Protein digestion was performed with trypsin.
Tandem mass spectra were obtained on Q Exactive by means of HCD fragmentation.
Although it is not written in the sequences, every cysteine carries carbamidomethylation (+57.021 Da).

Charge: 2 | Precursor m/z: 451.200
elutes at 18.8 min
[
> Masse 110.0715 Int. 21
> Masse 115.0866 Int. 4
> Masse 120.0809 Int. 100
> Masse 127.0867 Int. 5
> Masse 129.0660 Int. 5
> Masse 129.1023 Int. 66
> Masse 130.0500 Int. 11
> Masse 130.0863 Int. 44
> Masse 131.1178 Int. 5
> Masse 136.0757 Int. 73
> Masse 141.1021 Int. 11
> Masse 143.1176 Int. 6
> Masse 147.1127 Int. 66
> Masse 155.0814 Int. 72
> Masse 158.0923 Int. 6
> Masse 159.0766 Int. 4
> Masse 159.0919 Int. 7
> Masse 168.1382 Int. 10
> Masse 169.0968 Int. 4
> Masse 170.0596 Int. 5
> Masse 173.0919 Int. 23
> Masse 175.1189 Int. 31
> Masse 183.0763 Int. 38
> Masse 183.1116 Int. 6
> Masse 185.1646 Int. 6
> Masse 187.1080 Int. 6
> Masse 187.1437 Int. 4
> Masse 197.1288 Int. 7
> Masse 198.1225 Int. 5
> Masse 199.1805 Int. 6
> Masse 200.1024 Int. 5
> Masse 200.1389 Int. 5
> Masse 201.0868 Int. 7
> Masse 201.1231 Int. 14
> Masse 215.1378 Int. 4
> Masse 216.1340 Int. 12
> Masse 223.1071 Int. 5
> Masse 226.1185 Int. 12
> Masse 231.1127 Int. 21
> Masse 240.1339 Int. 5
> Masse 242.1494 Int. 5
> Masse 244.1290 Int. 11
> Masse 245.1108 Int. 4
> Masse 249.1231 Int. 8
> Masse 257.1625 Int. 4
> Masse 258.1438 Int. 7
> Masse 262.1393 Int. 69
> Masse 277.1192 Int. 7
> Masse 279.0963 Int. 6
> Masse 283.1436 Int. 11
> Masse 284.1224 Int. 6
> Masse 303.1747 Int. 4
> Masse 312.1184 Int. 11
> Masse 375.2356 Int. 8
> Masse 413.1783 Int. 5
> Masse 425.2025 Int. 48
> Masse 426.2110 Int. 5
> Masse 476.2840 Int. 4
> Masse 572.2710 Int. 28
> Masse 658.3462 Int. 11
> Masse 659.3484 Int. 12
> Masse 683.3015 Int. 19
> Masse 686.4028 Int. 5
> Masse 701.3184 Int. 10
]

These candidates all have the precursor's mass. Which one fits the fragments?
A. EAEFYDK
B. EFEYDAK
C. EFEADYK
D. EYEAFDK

A
b and y ions matched to peaks: 6 for A, 2 for B, 3 for C and 2 for D.

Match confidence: very high
Fragment annotation: 120.0809 is imm. F, 129.1023 is y1-18, 130.0863 is y1-17, 136.0757 is imm. Y, 147.1127 is y1, 173.0919 is a2, 183.0763 is b2-18, 201.0868 is b2, 244.1290 is y2-18, 245.1108 is y2-17, 249.1231 is EF-28 internal, 262.1393 is y2, 277.1192 is EF internal, 279.0963 is YD internal, 312.1184 is b3-18, 425.2025 is y3, 572.2710 is y4, 683.3015 is y5-18, 701.3184 is y5